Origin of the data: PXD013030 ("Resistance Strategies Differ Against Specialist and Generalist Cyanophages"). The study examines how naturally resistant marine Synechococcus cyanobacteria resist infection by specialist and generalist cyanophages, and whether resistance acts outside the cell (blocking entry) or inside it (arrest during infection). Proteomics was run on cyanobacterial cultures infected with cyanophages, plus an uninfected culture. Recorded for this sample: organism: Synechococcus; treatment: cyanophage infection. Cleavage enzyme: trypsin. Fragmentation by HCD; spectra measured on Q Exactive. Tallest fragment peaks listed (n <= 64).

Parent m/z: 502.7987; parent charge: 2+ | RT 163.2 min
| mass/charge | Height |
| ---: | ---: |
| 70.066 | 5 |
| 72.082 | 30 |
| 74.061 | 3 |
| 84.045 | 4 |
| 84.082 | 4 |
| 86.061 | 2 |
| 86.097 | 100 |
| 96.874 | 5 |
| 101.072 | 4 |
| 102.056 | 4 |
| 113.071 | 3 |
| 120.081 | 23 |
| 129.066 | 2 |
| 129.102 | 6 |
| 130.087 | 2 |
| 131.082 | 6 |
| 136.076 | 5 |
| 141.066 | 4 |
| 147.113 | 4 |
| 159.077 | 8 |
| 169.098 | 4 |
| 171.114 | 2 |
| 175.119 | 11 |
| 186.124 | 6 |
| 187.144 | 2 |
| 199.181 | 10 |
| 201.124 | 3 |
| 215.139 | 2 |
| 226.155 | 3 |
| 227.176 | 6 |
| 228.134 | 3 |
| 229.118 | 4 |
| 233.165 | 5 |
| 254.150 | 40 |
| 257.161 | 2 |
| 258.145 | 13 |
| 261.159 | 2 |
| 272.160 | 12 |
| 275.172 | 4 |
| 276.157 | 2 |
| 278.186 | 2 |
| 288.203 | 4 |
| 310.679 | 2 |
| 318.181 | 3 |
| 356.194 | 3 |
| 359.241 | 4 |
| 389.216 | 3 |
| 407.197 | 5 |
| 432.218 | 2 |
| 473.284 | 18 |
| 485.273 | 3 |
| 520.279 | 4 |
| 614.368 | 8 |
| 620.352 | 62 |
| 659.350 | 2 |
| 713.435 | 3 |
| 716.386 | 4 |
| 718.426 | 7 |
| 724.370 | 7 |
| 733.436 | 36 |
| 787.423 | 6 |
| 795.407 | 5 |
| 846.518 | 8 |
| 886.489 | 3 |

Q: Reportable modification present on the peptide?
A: No, there is none to report.

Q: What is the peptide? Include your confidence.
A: GTLLFNALR - secure, 99%

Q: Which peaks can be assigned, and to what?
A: 74.061 is Imm-T, 86.097 is Imm-L/I, 120.081 is Imm-F, 131.082 is a2, 141.066 is b2-H2O, 159.077 is b2, 175.119 is y1, 187.144 is internal TL-CO, 199.181 is internal LL-CO, 215.139 is internal TL, 227.176 is internal LL, 233.165 is internal LF-CO, 254.150 is b3-H2O, 261.159 is internal LF, 272.160 is b3, 288.203 is y2, 310.679 is y5++, 359.241 is y3, 473.284 is y4, 620.352 is y5, 733.436 is y6, 846.518 is y7

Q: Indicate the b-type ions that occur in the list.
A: b2 and b3.

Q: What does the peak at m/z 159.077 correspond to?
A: m/z: 159.077 | Ion: b2 | Description: the first 2 residues (GT), charge 1+